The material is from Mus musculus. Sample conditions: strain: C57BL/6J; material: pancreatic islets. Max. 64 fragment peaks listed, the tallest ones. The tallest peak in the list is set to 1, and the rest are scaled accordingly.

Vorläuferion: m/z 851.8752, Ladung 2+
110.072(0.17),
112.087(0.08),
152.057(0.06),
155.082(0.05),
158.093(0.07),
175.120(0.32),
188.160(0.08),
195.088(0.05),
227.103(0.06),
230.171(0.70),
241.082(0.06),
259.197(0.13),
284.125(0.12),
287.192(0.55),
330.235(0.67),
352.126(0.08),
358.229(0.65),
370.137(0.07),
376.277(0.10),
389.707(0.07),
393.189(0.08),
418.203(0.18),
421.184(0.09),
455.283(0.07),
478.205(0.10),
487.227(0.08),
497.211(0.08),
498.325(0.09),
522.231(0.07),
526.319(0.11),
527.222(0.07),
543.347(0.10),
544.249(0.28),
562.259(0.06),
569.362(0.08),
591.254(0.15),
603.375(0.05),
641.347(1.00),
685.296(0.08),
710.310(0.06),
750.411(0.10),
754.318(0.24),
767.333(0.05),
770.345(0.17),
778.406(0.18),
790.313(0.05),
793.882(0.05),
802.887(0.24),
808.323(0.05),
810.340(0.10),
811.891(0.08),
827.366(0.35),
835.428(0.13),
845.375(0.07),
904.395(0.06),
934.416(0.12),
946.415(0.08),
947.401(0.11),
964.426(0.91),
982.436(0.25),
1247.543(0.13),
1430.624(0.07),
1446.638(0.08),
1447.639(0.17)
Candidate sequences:
1. [TMT6plex]-GAPADHGPEGS[Phospho]GGER | 99%
Mods: a TMT 6/10/11-plex tag on the N-terminus and phosphorylation on S11 | Calculated monoisotopic mass: 1701.7311 Da | Share of listed intensity explained: 72% | Protein match: Translocation protein SEC62 (Sec62, Q8BU14) | Residues: 325-339 | Taxon: Mus musculus | Measured neutral mass: 1701.736 Da | Residues whose order the peaks leave open: P8-S11, G12-E14
Ion assignments: 110.072: immonium H; 112.087: immonium R-NH3; 155.082: int. GP; 158.093: y1-NH3; 175.120: y1; 195.088: int. HG; 227.103: int. PE; 230.171: whole tag; 259.197: a1; 284.125: int. PAD; 287.192: b1; 330.235: a2; 358.229: b2; 418.203: y4; 421.184: int. PADH; 455.283: b3; 478.205: int. PADHG; 487.227: y5-H3PO4; 498.325: a4; 526.319: b4; 544.249: y6-H3PO4; 641.347: b5; 750.411: a6; 770.345: y8-H3PO4; 778.406: b6; 802.887: prec-H3PO4(2+); 827.366: y9-H3PO4; 835.428: b7; 964.426: y10-H3PO4; 1247.543: y13-H3PO4